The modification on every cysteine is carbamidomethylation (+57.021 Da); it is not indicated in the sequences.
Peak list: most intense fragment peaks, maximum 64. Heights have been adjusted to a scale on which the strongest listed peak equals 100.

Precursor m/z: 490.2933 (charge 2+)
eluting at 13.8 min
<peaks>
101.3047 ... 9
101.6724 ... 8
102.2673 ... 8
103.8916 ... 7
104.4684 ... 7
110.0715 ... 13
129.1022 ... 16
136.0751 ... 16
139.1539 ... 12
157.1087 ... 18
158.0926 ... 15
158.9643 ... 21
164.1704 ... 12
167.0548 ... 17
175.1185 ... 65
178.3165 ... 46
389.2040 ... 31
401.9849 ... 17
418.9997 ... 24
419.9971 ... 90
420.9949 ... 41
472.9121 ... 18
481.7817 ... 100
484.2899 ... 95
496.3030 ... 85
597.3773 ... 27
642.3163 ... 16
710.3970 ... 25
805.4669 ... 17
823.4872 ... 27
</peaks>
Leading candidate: RIVDLHAR
Est. probability: 99%
Not ruled out: none close
PTMs: none | Formula: C42H74N16O11 | Precursor mass error: -0.3 ppm | Explained intensity: 54% | Bond coverage: 5 of 7 | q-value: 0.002 | Residues whose order the peaks leave open: V3-D4, H6-A7
Fragment annotation: {"Imm-H": 110.0715, "y1-H2O": 157.1087, "y1-NH3": 158.0926, "y1": 175.1185, "prec-NH3++": 481.7817, "b4": 484.2899, "y4": 496.3030, "b5": 597.3773, "y6": 710.3970, "b7": 805.4669, "y7": 823.4872}

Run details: Organism(s): Xenopus laevis. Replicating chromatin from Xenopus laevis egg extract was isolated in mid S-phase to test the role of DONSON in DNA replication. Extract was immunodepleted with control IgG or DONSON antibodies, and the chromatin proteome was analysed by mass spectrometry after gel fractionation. Experimental condition: material: egg extract replicating chromatin; fraction: band 06. Proteins were cut into peptides with trypsin. The mass spectrometer was Orbitrap Fusion Lumos.